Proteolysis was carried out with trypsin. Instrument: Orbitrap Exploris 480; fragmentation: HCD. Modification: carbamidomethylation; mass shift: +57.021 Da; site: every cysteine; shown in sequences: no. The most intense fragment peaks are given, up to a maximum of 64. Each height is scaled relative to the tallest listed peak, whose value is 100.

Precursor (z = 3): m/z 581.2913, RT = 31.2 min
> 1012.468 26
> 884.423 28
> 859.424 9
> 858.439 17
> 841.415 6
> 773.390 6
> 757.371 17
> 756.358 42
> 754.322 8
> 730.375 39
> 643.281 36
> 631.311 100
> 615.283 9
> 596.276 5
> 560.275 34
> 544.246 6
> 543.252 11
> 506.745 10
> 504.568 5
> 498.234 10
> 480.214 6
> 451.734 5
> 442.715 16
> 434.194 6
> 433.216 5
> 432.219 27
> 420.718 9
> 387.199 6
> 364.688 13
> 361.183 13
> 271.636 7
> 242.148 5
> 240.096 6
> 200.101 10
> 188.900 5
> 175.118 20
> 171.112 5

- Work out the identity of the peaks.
  y6 631.311 | b7 756.358 | y7 730.375 | b6 643.281 | y5 560.275 | b8 884.423 | y4 432.219 | b9 1012.468 | y1 175.118 | y8 858.439 | b8++ 442.715 | y3 361.183 | y5-NH3 543.252 | b9++ 506.745 | int(AQ) 200.101 | b9-NH3++ 498.234 | a6 615.283 | y8-H2O++ 420.718 | y5-H2O++ 271.636 | y8-NH3 841.415 | b5 480.214 | int(LQ) 242.148 | b2 171.112

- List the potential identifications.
  1. AVDHGYLQQVAQAADR, 0.99